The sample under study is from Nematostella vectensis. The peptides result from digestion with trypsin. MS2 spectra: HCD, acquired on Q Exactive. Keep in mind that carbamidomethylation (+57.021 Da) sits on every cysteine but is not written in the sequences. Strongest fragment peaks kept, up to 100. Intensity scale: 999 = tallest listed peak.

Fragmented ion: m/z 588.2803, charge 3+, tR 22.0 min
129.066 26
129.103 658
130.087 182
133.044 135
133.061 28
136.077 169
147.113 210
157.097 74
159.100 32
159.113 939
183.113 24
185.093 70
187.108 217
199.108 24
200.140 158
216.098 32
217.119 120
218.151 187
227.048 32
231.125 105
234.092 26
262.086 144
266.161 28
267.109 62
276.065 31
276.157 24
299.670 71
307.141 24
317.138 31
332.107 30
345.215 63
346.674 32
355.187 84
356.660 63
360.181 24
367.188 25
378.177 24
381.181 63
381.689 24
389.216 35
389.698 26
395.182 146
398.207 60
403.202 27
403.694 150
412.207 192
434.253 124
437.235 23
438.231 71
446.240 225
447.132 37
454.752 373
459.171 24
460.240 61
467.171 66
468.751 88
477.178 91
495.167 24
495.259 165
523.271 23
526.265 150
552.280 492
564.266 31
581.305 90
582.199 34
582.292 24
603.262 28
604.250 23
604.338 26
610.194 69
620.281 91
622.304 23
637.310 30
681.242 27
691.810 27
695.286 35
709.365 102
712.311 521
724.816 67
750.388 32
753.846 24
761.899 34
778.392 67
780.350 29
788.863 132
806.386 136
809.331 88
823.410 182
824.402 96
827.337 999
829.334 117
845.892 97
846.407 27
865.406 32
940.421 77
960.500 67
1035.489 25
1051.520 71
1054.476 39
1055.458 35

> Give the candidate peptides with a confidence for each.
SVKHEQNIDCGGGYAK (0.99)

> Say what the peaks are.
y1-H2O = 129.103 | y1-NH3 = 130.087 | imm(C(cam)) = 133.044 | imm(Y) = 136.077 | y1 = 147.113 | a2 = 159.113 | b2 = 187.108 | y2-H2O = 200.140 | y2 = 218.151 | internal KH = 266.161 | internal HE = 267.109 | internal DC = 276.065 | b6-NH3++ = 346.674 | b6++ = 355.187 | y7++ = 356.660 | b7-H2O++ = 403.202 | b7-NH3++ = 403.694 | b7++ = 412.207 | b4-H2O = 434.253 | y4 = 438.231 | b8-NH3++ = 460.240 | b8++ = 468.751 | y5 = 495.259 | b9++ = 526.265 | y6 = 552.280 | b5 = 581.305 | b13++ = 691.810 | y7-NH3 = 695.286 | b6 = 709.365 | y7 = 712.311 | y13++ = 724.816 | y14-NH3++ = 780.350 | y14++ = 788.863 | b7-NH3 = 806.386 | y8-H2O = 809.331 | b7 = 823.410 | y8 = 827.337 | y9 = 940.421 | b9 = 1051.520 | y10 = 1054.476